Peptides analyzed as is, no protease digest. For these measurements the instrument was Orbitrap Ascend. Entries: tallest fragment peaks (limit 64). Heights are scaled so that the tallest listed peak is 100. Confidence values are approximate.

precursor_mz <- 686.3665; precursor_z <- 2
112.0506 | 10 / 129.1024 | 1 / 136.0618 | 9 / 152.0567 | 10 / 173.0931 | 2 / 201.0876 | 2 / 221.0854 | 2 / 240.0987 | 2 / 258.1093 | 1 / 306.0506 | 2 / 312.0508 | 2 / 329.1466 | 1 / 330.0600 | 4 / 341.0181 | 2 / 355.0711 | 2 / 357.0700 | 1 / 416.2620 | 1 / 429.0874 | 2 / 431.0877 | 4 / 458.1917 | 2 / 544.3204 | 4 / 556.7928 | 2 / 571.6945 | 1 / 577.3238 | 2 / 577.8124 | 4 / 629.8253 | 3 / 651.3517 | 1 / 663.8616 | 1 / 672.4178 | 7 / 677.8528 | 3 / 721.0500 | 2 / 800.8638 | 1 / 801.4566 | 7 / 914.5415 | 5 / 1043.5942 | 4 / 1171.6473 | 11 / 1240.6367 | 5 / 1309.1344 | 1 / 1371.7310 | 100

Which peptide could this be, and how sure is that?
{"AEQELEKQRQL": "near certain"}

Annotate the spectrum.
{"a2": 173.0931, "b2": 201.0876, "b3": 329.1466, "y3": 416.2620, "b4": 458.1917, "y4": 544.3204, "b9²⁺": 556.7928, "y9-H2O²⁺": 577.3238, "y9-NH3²⁺": 577.8124, "y5": 672.4178, "p-NH3²⁺": 677.8528, "y6": 801.4566, "y7": 914.5415, "y8": 1043.5942, "y9": 1171.6473, "b10": 1240.6367, "p": 1371.7310}